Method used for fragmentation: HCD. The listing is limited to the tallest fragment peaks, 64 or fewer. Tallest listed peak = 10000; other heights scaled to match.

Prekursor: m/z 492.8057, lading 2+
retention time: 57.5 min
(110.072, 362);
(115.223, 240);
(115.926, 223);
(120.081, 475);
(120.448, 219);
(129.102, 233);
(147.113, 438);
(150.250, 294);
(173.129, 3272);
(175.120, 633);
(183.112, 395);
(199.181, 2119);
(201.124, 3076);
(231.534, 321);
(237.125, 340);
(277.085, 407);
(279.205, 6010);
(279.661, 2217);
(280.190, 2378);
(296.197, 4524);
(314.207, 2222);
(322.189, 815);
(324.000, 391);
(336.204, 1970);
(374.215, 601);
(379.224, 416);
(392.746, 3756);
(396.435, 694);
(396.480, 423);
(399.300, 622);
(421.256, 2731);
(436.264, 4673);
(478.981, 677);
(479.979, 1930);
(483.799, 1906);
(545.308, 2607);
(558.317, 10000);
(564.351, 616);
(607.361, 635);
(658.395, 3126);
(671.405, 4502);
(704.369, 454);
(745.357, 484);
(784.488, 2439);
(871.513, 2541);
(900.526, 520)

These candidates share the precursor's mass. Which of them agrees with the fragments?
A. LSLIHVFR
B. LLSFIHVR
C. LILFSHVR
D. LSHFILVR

A, which is LSLIHVFR.

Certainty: very high, 99%
Assignments: [(175.120, "y1"), (322.189, "y2"), (421.256, "y3"), (558.317, "y4"), (279.661, "y4^2"), (671.405, "y5"), (336.204, "y5^2"), (784.488, "y6"), (392.746, "y6^2"), (871.513, "y7"), (436.264, "y7^2"), (201.124, "b2"), (314.207, "b3"), (564.351, "b5"), (183.112, "b2-18"), (296.197, "b3-18"), (173.129, "a2"), (483.799, "prec-18^2"), (110.072, "Imm-H"), (120.081, "Imm-F")]